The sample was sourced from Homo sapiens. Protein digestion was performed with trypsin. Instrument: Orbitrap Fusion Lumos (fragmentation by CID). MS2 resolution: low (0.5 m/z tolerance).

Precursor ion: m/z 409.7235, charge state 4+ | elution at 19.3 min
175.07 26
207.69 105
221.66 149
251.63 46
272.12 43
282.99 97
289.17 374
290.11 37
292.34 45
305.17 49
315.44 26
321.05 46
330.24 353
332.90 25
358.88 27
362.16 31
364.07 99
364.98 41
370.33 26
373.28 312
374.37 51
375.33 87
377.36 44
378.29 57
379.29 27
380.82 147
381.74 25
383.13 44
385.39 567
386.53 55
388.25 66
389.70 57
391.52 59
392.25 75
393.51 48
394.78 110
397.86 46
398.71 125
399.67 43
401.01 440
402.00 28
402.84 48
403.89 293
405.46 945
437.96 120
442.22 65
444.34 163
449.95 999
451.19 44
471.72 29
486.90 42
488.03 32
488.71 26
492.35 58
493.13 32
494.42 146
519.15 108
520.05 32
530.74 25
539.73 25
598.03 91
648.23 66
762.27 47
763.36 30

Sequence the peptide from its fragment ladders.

Charge 4+ and m/z 409.7235 put the neutral mass of the precursor at 1634.865 Da.

For the y series, read from the C-terminus and start from water plus a proton (19.018):
y1 175.07: +156.05 = R
y2 289.17: +114.10 = N
y4 519.15: +229.98 = possibly D + D, or E + T, or M + V
y5 648.23: +129.08 = E
y6 762.27: +114.04 = N
Going from the last y ion to the whole peptide (MH+): 873.60 = possibly H + K(+304.21), after taking off the terminal +304.21

Partial sequence: [gap 873.60]NE[gap 229.98]NR.

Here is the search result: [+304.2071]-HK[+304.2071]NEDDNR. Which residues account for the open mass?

The gap of 873.60 is [+304.2071]-HK[+304.2071], calculated 873.568.
The gap of 229.98 is DD, calculated 230.054.
Calculated mass 1634.862 Da; observed 1634.865 Da.

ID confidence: 0.98
Fragment assignments: 175.07: y1; 221.66: b1++; 272.12: y2-NH3; 289.17: y2; 405.46: parent-H2O++++; 437.96: b2++; 442.22: b1; 449.95: b6+++; 519.15: y4; 520.05: y4 M+1; 598.03: y7++; 648.23: y5; 762.27: y6